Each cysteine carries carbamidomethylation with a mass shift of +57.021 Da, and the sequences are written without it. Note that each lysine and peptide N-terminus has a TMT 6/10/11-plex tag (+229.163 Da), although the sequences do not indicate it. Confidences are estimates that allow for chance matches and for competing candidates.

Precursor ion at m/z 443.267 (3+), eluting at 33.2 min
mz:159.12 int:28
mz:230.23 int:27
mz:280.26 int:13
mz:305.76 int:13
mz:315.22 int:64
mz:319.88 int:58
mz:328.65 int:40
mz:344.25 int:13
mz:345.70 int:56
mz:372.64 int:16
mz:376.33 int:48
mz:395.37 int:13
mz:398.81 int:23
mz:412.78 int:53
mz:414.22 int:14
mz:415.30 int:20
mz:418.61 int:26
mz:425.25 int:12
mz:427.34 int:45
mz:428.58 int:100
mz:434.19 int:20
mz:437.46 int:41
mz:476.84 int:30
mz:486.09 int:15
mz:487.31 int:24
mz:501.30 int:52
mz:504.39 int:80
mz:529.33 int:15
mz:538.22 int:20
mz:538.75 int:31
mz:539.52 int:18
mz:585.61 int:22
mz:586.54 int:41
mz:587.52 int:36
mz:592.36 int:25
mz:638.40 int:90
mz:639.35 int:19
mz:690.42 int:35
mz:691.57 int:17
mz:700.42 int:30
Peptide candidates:
- VTAHWQK (0.95)
Monoisotopic mass: 1326.7814 Da | Matched intensity: 48% | Bonds covered: 4 of 6 | Organism: Mus musculus | Stretches of unproven order: V1-A3
Fragment assignments: 159.12 W immonium, 319.88 b_4^2, 345.70 y_3^2, 376.33 y_1, 412.78 b_5^2, 414.22 y_4^2, 437.46 precursor-18^3, 476.84 b_6^2, 487.31 y_2-17, 501.30 b_3, 504.39 y_2, 638.40 b_4, 639.35 b_4+i, 690.42 y_3, 691.57 y_3+i

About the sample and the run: The sample material stems from Mus musculus. Conditions of this sample: strain: embryonic stem cells; material: cells; extract: CAPTURE2.0 biotin pull-down (biotinylated dCas9 with MIR-targeting sgRNAs). Digestion enzyme: trypsin. Acquisition details: instrument Orbitrap Eclipse, fragmentation CID. Fragment tolerance: 0.5 m/z.